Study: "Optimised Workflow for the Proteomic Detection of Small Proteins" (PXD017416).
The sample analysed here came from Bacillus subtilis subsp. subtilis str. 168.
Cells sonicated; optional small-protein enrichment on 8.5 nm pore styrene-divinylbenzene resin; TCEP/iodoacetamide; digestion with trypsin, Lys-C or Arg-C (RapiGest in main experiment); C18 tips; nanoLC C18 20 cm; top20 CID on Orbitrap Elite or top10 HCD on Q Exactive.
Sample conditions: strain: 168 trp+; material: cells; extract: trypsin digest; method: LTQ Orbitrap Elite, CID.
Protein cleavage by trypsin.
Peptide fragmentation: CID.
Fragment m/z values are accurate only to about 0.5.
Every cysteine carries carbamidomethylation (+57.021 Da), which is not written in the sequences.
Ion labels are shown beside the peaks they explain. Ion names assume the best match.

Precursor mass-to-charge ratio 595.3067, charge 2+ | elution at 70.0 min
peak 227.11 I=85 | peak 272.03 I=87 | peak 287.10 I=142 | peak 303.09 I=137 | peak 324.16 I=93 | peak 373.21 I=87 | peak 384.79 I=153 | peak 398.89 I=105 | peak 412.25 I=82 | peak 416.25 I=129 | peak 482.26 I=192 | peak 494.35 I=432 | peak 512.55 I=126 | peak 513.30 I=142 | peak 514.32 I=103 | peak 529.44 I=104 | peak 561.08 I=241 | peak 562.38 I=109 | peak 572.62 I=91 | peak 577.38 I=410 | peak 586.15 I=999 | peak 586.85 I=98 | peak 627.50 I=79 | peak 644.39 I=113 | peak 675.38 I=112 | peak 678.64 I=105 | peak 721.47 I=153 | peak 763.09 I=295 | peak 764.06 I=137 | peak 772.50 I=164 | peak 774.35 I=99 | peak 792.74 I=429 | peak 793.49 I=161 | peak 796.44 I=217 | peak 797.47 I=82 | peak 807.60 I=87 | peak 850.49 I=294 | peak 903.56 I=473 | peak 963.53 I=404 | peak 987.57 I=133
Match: unknown
Neutral mass: 1188.599 Da